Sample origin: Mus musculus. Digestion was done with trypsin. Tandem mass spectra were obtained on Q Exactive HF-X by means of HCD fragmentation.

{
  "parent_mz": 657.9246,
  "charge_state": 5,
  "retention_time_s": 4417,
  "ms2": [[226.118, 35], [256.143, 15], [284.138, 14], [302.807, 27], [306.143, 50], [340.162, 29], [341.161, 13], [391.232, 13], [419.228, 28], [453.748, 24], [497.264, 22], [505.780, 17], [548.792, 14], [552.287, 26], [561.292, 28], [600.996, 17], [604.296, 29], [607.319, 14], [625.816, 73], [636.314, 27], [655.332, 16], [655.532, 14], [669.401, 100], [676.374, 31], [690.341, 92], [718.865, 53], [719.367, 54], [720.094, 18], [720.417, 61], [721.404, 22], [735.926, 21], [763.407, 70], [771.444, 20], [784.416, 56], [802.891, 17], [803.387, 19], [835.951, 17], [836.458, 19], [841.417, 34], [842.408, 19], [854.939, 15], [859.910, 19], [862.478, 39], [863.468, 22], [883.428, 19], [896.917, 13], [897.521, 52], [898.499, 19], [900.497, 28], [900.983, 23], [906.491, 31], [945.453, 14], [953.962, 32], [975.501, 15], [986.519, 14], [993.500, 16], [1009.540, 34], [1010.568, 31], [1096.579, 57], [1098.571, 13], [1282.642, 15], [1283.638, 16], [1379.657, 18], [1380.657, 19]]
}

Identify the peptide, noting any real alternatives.
1. HVRDVIWSQEEPQNMGPWSFVSPRFEK: 99%

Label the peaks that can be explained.
y5 (676.37); y6 (763.41); y7 (862.48); y8 (1009.54); y9 (1096.58); y9++ (548.79); y10 (1282.64); y12++ (718.87); y14++ (841.42); y16+++ (636.31); b5 (607.32); b6 (720.42); b7 (906.49); b7++ (453.75); b8++ (497.26); b9++ (561.29); b10++ (625.82); b11 (1379.66); b11++ (690.34); b13++ (802.89); b14++ (859.91); b16++ (953.96); y15-NH3++ (896.92); y16-NH3++ (945.45); y23-H2O++ (1380.66); b8-H2O (975.50); b9-H2O++ (552.29); int(PQ) (226.12); int(PW-CO) (256.14); int(PW) (284.14); int(PQN) (340.16); int(GPW) (341.16); y12++ isotope (719.37); b13++ isotope (803.39); y10 isotope (1283.64)